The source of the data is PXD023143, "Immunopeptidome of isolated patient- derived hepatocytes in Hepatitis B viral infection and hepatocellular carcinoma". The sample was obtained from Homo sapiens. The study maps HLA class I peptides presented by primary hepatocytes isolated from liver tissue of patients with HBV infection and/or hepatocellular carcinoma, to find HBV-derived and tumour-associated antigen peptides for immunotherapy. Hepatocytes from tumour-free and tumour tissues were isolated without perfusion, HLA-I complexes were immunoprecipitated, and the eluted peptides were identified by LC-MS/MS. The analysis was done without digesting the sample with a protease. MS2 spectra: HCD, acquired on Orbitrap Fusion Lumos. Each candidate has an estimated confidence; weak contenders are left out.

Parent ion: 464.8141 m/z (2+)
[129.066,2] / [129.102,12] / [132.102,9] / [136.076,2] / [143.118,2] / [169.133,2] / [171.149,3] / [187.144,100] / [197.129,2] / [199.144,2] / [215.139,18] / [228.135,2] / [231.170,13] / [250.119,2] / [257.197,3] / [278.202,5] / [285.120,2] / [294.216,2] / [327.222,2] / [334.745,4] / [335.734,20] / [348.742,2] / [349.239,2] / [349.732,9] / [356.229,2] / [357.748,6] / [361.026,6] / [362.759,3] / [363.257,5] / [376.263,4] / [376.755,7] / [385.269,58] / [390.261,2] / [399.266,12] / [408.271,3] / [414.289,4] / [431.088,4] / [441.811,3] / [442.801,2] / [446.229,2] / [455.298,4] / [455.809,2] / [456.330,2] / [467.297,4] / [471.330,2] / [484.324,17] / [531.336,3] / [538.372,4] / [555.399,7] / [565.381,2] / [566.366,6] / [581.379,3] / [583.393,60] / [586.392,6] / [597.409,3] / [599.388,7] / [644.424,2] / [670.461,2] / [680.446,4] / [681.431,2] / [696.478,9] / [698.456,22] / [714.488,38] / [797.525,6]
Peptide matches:
1. TIKKQVVL, probability 0.99
Elemental formula: C43H81N11O11; Error: +2.1 ppm; Cleavages seen: 7 of 7; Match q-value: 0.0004; From protein: Platelet glycoprotein 4 (CD36, P16671); Neutral mass: 927.614 Da
Marked peaks:
* 132.102 = y1
* 171.149 = internal VV-CO
* 187.144 = a2
* 197.129 = b2-H2O
* 199.144 = internal VV
* 215.139 = b2
* 228.135 = internal QV
* 231.170 = y2
* 257.197 = internal KK
* 349.732 = b6++
* 356.229 = internal KQV
* 357.748 = y6++
* 390.261 = b7-H2O++
* 399.266 = b7++
* 414.289 = y7++
* 455.298 = internal KQVV
* 455.809 = precursor-H2O++
* 471.330 = b4
* 484.324 = internal KKQV
* 581.379 = b5-H2O
* 586.392 = y5
* 599.388 = b5
* 670.461 = a6
* 680.446 = b6-H2O
* 681.431 = b6-NH3
* 698.456 = b6
* 714.488 = y6
* 797.525 = b7